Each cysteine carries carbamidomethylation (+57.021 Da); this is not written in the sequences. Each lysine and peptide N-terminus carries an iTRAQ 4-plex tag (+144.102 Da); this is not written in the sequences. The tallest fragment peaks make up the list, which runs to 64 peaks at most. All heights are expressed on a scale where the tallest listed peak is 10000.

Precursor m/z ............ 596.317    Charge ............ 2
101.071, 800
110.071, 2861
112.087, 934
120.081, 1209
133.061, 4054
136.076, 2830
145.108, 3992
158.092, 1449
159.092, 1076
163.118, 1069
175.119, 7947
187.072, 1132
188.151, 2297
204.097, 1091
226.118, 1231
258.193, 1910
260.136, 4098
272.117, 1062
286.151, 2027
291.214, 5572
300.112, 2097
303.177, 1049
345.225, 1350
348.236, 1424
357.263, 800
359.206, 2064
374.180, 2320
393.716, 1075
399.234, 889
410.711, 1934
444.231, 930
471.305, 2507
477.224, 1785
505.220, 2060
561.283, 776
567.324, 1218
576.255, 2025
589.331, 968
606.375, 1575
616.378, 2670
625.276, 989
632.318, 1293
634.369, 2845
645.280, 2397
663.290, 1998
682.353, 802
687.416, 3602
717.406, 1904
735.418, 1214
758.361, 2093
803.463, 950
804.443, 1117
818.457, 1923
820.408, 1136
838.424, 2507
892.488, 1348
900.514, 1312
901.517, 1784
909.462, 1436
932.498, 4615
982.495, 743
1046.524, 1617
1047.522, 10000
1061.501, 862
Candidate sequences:
* DNMASLIQR	almost certain
Modified residues: only the fixed ones; Matched intensity: 39%; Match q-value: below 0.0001; From protein: 2-aminoethanethiol dioxygenase (Ado, Q6PDY2); Protein positions: 4-12; Taxon: Mus musculus; Measured neutral mass: 1190.619 Da; Residues whose order the peaks leave open: none
What each peak is:
  101.071 imm(Q)
  112.087 imm(R-NH3)
  145.108 whole tag
  158.092 y1-NH3
  175.119 y1
  260.136 b1
  286.151 y2-NH3
  303.177 y2
  374.180 b2
  399.234 y3-NH3
  477.224 a3
  505.220 b3
  576.255 b4
  616.378 y5
  645.280 b5-H2O
  663.290 b5
  687.416 y6
  758.361 b6-H2O
  818.457 y7
  932.498 y8

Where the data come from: The sample analysed here came from Mus musculus. The sample: material: sperm; itraq mix: Cmtm4 knockout and wild type. The peptides result from digestion with trypsin. Spectra from Q Exactive.